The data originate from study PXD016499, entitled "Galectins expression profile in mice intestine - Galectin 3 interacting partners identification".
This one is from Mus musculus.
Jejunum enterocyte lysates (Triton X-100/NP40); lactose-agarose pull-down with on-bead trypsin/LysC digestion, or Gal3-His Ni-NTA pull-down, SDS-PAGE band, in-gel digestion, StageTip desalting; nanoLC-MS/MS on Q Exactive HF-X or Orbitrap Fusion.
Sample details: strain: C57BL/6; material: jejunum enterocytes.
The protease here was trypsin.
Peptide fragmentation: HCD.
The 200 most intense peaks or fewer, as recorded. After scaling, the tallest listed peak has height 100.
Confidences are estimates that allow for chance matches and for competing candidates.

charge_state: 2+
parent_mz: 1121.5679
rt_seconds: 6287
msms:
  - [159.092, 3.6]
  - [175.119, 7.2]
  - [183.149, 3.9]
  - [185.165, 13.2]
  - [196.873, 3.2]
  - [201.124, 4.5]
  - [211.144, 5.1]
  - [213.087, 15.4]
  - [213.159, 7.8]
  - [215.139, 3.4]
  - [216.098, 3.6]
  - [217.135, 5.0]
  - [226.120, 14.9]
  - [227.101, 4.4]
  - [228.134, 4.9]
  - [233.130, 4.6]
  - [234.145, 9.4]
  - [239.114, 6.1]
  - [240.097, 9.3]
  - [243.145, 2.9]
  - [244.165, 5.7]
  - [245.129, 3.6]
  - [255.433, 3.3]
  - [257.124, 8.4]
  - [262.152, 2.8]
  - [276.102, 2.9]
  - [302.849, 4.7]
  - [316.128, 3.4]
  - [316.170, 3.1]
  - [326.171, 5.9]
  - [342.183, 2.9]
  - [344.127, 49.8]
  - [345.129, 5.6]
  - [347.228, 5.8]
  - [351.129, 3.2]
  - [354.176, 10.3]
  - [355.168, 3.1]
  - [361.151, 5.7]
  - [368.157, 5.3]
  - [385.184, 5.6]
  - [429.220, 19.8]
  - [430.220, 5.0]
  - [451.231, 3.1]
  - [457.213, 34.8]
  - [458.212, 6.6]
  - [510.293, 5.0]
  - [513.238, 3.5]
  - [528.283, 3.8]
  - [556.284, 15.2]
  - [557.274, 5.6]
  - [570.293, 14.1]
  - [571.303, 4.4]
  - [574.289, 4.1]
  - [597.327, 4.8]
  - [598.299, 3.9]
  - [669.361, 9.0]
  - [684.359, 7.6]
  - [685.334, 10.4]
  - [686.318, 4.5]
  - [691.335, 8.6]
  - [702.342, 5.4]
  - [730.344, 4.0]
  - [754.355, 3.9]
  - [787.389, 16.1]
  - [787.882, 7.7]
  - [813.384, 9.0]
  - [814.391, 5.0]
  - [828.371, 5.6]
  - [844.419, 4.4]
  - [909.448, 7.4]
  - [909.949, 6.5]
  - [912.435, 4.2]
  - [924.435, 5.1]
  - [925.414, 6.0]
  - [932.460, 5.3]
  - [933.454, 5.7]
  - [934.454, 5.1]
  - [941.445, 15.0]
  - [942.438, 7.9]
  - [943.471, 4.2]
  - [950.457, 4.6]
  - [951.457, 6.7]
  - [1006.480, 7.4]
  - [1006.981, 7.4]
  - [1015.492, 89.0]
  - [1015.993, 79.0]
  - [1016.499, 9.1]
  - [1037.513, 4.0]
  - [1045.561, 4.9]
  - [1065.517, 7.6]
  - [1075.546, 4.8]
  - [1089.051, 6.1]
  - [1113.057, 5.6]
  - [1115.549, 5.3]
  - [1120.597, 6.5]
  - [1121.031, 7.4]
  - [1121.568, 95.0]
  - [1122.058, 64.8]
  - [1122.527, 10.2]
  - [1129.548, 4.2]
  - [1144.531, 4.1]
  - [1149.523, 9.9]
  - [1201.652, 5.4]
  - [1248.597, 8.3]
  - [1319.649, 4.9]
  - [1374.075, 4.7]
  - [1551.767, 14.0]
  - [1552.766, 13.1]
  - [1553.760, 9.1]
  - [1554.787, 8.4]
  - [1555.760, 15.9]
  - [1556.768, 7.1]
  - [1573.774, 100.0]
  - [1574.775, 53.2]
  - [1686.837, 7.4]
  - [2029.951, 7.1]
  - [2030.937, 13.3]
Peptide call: LVPDMIPEVVSEQVSSYLSK with a sodium ion in place of a proton (+21.982 Da) (unlocalised) (0.90)
Protein's organism: Mus musculus
Assignments: IP-CO internal (183.149) | a2 (185.165) | LS internal (201.124) | IP internal (211.144) | PD internal (213.087) | b2 (213.159) | MI-CO internal (217.135) | PE internal (227.101) | QV internal (228.134) | y2 (234.145) | MI internal (245.129) | PEV internal (326.171) | MIP internal (342.183) | PDM internal (344.127) | PDM internal iso1 (345.129) | y3 (347.228) | PDMI internal (457.213) | y4 (510.293) | a5 (528.283) | b5 (556.284) | y5 (597.327) | b6 (669.361) | y6 (684.359) | y13-NH3^2 (730.344) | y14^2 (787.389) | y16^2 (909.448) | y16^2 iso1 (909.949) | y18-H2O^2 (1006.480) | y18-H2O^2 iso1 (1006.981) | y18^2 (1015.492) | y18^2 iso1 (1015.993) | y18^2 iso2 (1016.499) | parent-NH3^2 (1113.057) | parent^2 (1121.568) | y10 (1149.523) | y11 (1248.597) | y14-H2O (1555.760) | y14-H2O iso1 (1556.768) | y14 (1573.774) | y14 iso1 (1574.775) | y15 (1686.837) | y18 (2029.951)